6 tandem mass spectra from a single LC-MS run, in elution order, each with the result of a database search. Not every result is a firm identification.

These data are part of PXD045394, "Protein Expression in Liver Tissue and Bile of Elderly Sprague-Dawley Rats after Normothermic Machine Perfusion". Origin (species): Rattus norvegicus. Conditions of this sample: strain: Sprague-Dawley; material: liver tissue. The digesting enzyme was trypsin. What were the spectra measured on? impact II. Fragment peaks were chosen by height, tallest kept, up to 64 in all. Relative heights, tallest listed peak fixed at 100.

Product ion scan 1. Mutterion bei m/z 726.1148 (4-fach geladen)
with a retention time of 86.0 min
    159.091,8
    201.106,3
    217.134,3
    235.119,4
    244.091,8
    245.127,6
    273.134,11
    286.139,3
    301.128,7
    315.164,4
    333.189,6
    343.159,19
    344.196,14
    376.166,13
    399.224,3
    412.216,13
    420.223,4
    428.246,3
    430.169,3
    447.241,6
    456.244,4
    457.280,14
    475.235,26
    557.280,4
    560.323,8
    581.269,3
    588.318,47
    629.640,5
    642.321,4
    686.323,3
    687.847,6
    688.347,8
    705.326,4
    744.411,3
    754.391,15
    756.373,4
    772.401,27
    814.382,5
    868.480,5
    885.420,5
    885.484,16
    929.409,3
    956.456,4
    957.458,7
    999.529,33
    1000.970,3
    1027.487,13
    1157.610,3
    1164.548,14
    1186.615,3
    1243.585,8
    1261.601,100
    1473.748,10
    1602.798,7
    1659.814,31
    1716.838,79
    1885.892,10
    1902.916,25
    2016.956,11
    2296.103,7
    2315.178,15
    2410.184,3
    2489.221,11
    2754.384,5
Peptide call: MPFVIPSINWGGEVIPHAAAQEHSWK
Est. probability: 0.98
Backbone bonds with an ion: 21 of 25 | Species: Rattus norvegicus | Residues whose order the peaks leave open: M1-F3, P6-S7, W25-K26
Fragment matches:
    159.091,8 immonium W
    201.106,3 a_2
    217.134,3 PF-CO internal
    235.119,4 PH internal
    244.091,8 GGE internal
    245.127,6 PF internal
    273.134,11 NW-CO internal
    286.139,3 GEV internal
    301.128,7 NW internal
    315.164,4 SIN internal
    333.189,6 y_2
    343.159,19 GGEV internal
    344.196,14 PFV internal
    376.166,13 b_3
    399.224,3 GEVI internal
    412.216,13 PSIN internal
    420.223,4 y_3
    428.246,3 unknown
    430.169,3 WGGE internal
    447.241,6 a_4
    456.244,4 unknown
    457.280,14 PFVI internal
    475.235,26 b_4
    557.280,4 y_4
    560.323,8 a_5
    581.269,3 unknown
    588.318,47 b_5
    629.640,5 unknown
    642.321,4 unknown
    686.323,3 y_5
    687.847,6 y_12^2
    688.347,8 y_12^2 13C
    705.326,4 unknown
    744.411,3 a_7
    754.391,15 b_7-H2O
    756.373,4 unknown
    772.401,27 b_7
    814.382,5 y_6
    868.480,5 unknown
    885.420,5 y_7
    885.484,16 b_8
    929.409,3 unknown
    956.456,4 y_8
    957.458,7 unknown
    999.529,33 b_9
    1000.970,3 unknown
    1027.487,13 y_9
    1157.610,3 unknown
    1164.548,14 y_10
    1186.615,3 unknown
    1243.585,8 y_11-H2O
    1261.601,100 y_11
    1473.748,10 y_13
    1602.798,7 y_14
    1659.814,31 y_15
    1716.838,79 y_16
    1885.892,10 y_17-NH3
    1902.916,25 y_17
    2016.956,11 y_18
    2296.103,7 y_21-H2O
    2315.178,15 unknown
    2410.184,3 y_22-NH3
    2489.221,11 unknown
    2754.384,5 unknown

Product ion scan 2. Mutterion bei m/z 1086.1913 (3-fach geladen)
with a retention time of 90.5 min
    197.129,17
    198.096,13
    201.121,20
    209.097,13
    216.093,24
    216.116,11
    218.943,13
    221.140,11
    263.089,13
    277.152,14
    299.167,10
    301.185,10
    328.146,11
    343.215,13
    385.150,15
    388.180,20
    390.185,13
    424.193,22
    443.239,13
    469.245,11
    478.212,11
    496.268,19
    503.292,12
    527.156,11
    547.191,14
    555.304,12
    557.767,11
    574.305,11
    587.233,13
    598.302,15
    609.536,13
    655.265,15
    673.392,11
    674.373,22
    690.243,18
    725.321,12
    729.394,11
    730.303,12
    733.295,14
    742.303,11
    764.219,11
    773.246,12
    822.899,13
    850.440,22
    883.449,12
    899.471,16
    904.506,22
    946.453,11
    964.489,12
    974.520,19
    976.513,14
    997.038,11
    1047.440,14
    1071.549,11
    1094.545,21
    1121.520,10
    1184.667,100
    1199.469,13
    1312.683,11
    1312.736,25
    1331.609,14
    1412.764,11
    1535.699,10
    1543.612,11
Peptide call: YLMGNNSSEDSFLTANTVQPLAETGLQLSR
Est. probability: 0.60
Fragment matches:
    197.129,17 unknown
    198.096,13 unknown
    201.121,20 unknown
    209.097,13 unknown
    216.093,24 unknown
    216.116,11 unknown
    218.943,13 unknown
    221.140,11 unknown
    263.089,13 unknown
    277.152,14 b_2
    299.167,10 unknown
    301.185,10 unknown
    328.146,11 unknown
    343.215,13 unknown
    385.150,15 unknown
    388.180,20 TANT internal
    390.185,13 b_3-H2O
    424.193,22 unknown
    443.239,13 y_8-H2O^2
    469.245,11 unknown
    478.212,11 unknown
    496.268,19 unknown
    503.292,12 y_4
    527.156,11 unknown
    547.191,14 unknown
    555.304,12 unknown
    557.767,11 unknown
    574.305,11 unknown
    587.233,13 unknown
    598.302,15 unknown
    609.536,13 unknown
    655.265,15 unknown
    673.392,11 y_6
    674.373,22 unknown
    690.243,18 unknown
    725.321,12 unknown
    729.394,11 unknown
    730.303,12 unknown
    733.295,14 unknown
    742.303,11 unknown
    764.219,11 unknown
    773.246,12 unknown
    822.899,13 unknown
    850.440,22 unknown
    883.449,12 unknown
    899.471,16 unknown
    904.506,22 unknown
    946.453,11 unknown
    964.489,12 unknown
    974.520,19 y_9
    976.513,14 unknown
    997.038,11 unknown
    1047.440,14 unknown
    1071.549,11 unknown
    1094.545,21 unknown
    1121.520,10 unknown
    1184.667,100 y_11
    1199.469,13 unknown
    1312.683,11 unknown
    1312.736,25 y_12
    1331.609,14 unknown
    1412.764,11 unknown
    1535.699,10 unknown
    1543.612,11 unknown

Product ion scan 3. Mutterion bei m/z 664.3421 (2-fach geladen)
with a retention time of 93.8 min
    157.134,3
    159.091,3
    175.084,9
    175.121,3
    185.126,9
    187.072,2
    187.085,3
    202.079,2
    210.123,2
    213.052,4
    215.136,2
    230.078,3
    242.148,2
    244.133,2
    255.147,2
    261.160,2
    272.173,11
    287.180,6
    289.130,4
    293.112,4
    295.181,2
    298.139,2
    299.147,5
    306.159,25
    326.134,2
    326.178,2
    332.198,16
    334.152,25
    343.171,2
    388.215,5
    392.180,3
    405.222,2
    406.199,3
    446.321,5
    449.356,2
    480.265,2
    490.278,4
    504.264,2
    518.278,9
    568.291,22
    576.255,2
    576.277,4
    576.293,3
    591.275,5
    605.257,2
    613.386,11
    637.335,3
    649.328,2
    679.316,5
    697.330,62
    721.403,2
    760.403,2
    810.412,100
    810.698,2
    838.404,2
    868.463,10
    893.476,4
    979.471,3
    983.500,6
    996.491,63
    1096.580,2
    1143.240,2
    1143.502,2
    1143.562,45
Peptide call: AIFWIEYVMR
Est. probability: 0.99
Backbone bonds with an ion: 8 of 9 | Species: Rattus norvegicus | Residues whose order the peaks leave open: A1-I2
Fragment matches:
    157.134,3 a_2
    159.091,3 immonium W
    175.084,9 unknown
    175.121,3 y_1
    185.126,9 b_2
    187.072,2 unknown
    187.085,3 unknown
    202.079,2 unknown
    210.123,2 unknown
    213.052,4 unknown
    215.136,2 unknown
    230.078,3 unknown
    242.148,2 unknown
    244.133,2 unknown
    255.147,2 unknown
    261.160,2 IF internal
    272.173,11 unknown
    287.180,6 unknown
    289.130,4 y_2-NH3
    293.112,4 EY internal
    295.181,2 unknown
    298.139,2 unknown
    299.147,5 unknown
    306.159,25 y_2
    326.134,2 unknown
    326.178,2 unknown
    332.198,16 b_3
    334.152,25 FW internal
    343.171,2 unknown
    388.215,5 unknown
    392.180,3 EYV internal
    405.222,2 y_3
    406.199,3 IEY internal
    446.321,5 unknown
    449.356,2 unknown
    480.265,2 unknown
    490.278,4 a_4
    504.264,2 unknown
    518.278,9 b_4
    568.291,22 y_4
    576.255,2 unknown
    576.277,4 FWIE internal
    576.293,3 unknown
    591.275,5 unknown
    605.257,2 unknown
    613.386,11 unknown
    637.335,3 unknown
    649.328,2 unknown
    679.316,5 y_5-H2O
    697.330,62 y_5
    721.403,2 unknown
    760.403,2 b_6
    810.412,100 y_6
    810.698,2 unknown
    838.404,2 unknown
    868.463,10 unknown
    893.476,4 unknown
    979.471,3 y_7-NH3
    983.500,6 unknown
    996.491,63 y_7
    1096.580,2 unknown
    1143.240,2 unknown
    1143.502,2 unknown
    1143.562,45 y_8

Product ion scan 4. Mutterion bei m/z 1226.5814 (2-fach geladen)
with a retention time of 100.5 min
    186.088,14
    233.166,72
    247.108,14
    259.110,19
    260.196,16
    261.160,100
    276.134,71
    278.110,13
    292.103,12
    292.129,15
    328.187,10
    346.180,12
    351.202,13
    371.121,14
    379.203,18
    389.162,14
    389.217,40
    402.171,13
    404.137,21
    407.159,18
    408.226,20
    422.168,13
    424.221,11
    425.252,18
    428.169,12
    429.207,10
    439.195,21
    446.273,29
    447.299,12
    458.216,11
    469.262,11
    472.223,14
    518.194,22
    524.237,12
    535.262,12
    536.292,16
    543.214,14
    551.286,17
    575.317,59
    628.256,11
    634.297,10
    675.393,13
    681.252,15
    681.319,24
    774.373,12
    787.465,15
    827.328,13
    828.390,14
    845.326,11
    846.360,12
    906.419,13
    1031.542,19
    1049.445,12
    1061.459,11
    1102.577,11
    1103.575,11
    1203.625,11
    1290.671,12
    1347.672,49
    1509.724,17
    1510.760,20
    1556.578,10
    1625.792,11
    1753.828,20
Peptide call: FLFQYENYGSTAEDIVEWLK
Est. probability: 0.99
Backbone bonds with an ion: 15 of 19 | Species: Rattus norvegicus | Residues whose order the peaks leave open: F1-L2, E13-D14, I15-V16, L19-K20
Fragment matches:
    186.088,14 unknown
    233.166,72 a_2
    247.108,14 unknown
    259.110,19 unknown
    260.196,16 y_2
    261.160,100 b_2
    276.134,71 unknown
    278.110,13 unknown
    292.103,12 unknown
    292.129,15 unknown
    328.187,10 DIV internal
    346.180,12 unknown
    351.202,13 unknown
    371.121,14 unknown
    379.203,18 unknown
    389.162,14 unknown
    389.217,40 LFQ internal
    402.171,13 unknown
    404.137,21 unknown
    407.159,18 YEN internal
    408.226,20 b_3
    422.168,13 NYGS internal
    424.221,11 unknown
    425.252,18 unknown
    428.169,12 unknown
    429.207,10 unknown
    439.195,21 FQY internal
    446.273,29 y_3
    447.299,12 unknown
    458.216,11 unknown
    469.262,11 unknown
    472.223,14 unknown
    518.194,22 unknown
    524.237,12 unknown
    535.262,12 unknown
    536.292,16 b_4
    543.214,14 unknown
    551.286,17 unknown
    575.317,59 y_4
    628.256,11 unknown
    634.297,10 unknown
    675.393,13 unknown
    681.252,15 unknown
    681.319,24 unknown
    774.373,12 unknown
    787.465,15 y_6
    827.328,13 unknown
    828.390,14 b_6
    845.326,11 unknown
    846.360,12 unknown
    906.419,13 unknown
    1031.542,19 y_8
    1049.445,12 unknown
    1061.459,11 unknown
    1102.577,11 y_9
    1103.575,11 y_9 13C
    1203.625,11 y_10
    1290.671,12 y_11
    1347.672,49 y_12
    1509.724,17 unknown
    1510.760,20 y_13
    1556.578,10 unknown
    1625.792,11 unknown
    1753.828,20 y_15

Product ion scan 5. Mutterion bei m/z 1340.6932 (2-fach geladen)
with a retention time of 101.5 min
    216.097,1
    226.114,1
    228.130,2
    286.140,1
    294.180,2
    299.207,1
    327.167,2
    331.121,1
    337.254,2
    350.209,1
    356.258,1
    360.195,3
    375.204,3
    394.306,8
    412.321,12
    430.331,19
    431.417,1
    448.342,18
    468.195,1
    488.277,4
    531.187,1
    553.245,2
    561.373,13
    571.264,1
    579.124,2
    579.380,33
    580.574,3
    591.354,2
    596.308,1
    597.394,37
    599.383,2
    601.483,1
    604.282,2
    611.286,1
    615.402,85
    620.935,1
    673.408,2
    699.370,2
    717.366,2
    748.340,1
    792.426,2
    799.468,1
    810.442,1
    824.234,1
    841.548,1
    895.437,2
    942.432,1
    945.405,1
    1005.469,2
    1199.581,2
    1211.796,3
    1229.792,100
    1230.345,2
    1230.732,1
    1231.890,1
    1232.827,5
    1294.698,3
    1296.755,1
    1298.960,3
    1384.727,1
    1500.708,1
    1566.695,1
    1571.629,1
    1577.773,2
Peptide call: NIFILGDPQLSVIALGSNDFDIYR
Est. probability: 0.60
Fragment matches:
    216.097,1 unknown
    226.114,1 unknown
    228.130,2 b_2
    286.140,1 unknown
    294.180,2 unknown
    299.207,1 unknown
    327.167,2 unknown
    331.121,1 unknown
    337.254,2 unknown
    350.209,1 unknown
    356.258,1 unknown
    360.195,3 unknown
    375.204,3 b_3
    394.306,8 unknown
    412.321,12 unknown
    430.331,19 unknown
    431.417,1 unknown
    448.342,18 unknown
    468.195,1 unknown
    488.277,4 b_4
    531.187,1 unknown
    553.245,2 unknown
    561.373,13 unknown
    571.264,1 unknown
    579.124,2 unknown
    579.380,33 unknown
    580.574,3 unknown
    591.354,2 unknown
    596.308,1 unknown
    597.394,37 unknown
    599.383,2 unknown
    601.483,1 unknown
    604.282,2 unknown
    611.286,1 unknown
    615.402,85 unknown
    620.935,1 unknown
    673.408,2 unknown
    699.370,2 unknown
    717.366,2 unknown
    748.340,1 unknown
    792.426,2 unknown
    799.468,1 unknown
    810.442,1 unknown
    824.234,1 unknown
    841.548,1 unknown
    895.437,2 unknown
    942.432,1 y_7
    945.405,1 unknown
    1005.469,2 unknown
    1199.581,2 y_10
    1211.796,3 unknown
    1229.792,100 unknown
    1230.345,2 unknown
    1230.732,1 unknown
    1231.890,1 unknown
    1232.827,5 unknown
    1294.698,3 unknown
    1296.755,1 unknown
    1298.960,3 unknown
    1384.727,1 unknown
    1500.708,1 unknown
    1566.695,1 unknown
    1571.629,1 unknown
    1577.773,2 unknown

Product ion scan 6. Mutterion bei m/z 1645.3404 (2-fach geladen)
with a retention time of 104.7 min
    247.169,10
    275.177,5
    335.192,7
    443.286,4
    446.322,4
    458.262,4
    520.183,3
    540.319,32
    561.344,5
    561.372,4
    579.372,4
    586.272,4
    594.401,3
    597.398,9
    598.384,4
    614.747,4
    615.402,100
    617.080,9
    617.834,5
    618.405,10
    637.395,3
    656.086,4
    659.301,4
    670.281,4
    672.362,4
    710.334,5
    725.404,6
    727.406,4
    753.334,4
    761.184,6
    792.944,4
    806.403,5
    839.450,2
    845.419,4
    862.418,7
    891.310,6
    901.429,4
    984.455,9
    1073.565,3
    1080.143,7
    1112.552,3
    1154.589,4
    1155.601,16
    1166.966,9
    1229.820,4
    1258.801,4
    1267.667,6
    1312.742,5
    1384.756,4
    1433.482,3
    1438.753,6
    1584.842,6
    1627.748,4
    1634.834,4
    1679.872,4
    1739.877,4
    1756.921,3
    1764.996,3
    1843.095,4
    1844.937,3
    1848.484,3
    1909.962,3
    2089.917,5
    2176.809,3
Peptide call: STLITDGSSPINLFSTAFGLLGLGSDGQPPAQK
Est. probability: 0.90
Backbone bonds with an ion: 9 of 32 | Species: Rattus norvegicus | Residues whose order the peaks leave open: S1-S9, P10-S15, F18-G19, G22-D26, G27-Q28, P29-K33
Fragment matches:
    247.169,10 unknown
    275.177,5 unknown
    335.192,7 unknown
    443.286,4 unknown
    446.322,4 unknown
    458.262,4 unknown
    520.183,3 unknown
    540.319,32 y_5
    561.344,5 unknown
    561.372,4 unknown
    579.372,4 unknown
    586.272,4 unknown
    594.401,3 unknown
    597.398,9 unknown
    598.384,4 unknown
    614.747,4 unknown
    615.402,100 unknown
    617.080,9 unknown
    617.834,5 unknown
    618.405,10 unknown
    637.395,3 unknown
    656.086,4 unknown
    659.301,4 unknown
    670.281,4 unknown
    672.362,4 unknown
    710.334,5 unknown
    725.404,6 y_7
    727.406,4 unknown
    753.334,4 unknown
    761.184,6 unknown
    792.944,4 unknown
    806.403,5 unknown
    839.450,2 unknown
    845.419,4 unknown
    862.418,7 b_9
    891.310,6 unknown
    901.429,4 unknown
    984.455,9 unknown
    1073.565,3 unknown
    1080.143,7 unknown
    1112.552,3 unknown
    1154.589,4 y_12
    1155.601,16 unknown
    1166.966,9 unknown
    1229.820,4 unknown
    1258.801,4 unknown
    1267.667,6 y_13
    1312.742,5 unknown
    1384.756,4 unknown
    1433.482,3 unknown
    1438.753,6 unknown
    1584.842,6 y_16
    1627.748,4 unknown
    1634.834,4 b_16
    1679.872,4 unknown
    1739.877,4 unknown
    1756.921,3 y_18
    1764.996,3 unknown
    1843.095,4 unknown
    1844.937,3 unknown
    1848.484,3 unknown
    1909.962,3 b_19
    2089.917,5 unknown
    2176.809,3 unknown